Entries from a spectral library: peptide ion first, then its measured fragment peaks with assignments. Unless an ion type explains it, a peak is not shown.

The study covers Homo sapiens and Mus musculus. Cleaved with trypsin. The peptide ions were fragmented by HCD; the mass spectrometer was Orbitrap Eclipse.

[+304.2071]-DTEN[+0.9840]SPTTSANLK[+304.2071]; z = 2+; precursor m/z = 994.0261
	305.214, 25 <tag ion>
	420.241, 55 <b1>
	451.320, 64 <y1>
	493.294, 7 <a2>
	521.289, 10 <b2>
	564.404, 29 <y2>
	622.335, 15 <a3>
	650.331, 26 <b3>
	678.446, 22 <y3>
	747.345, 7 <b4-H2O>
	749.483, 13 <y4>
	765.358, 100 <b4>
	824.394, 12 <a5>
	834.378, 11 <b5-H2O>
	836.517, 11 <y5>
	852.389, 55 <b5>
	937.561, 9 <y6>
	1050.490, 12 <b7>
	1133.523, 7 <b8-H2O>
	1135.663, 15 <y8>
	1220.560, 9 <b9-H2O>
	1238.571, 7 <b9>
	1291.601, 7 <b10-H2O>
	1395.650, 7 <a11>
	1405.637, 9 <b11-H2O>
	1423.648, 12 <b11>
Confidence: firm, 99%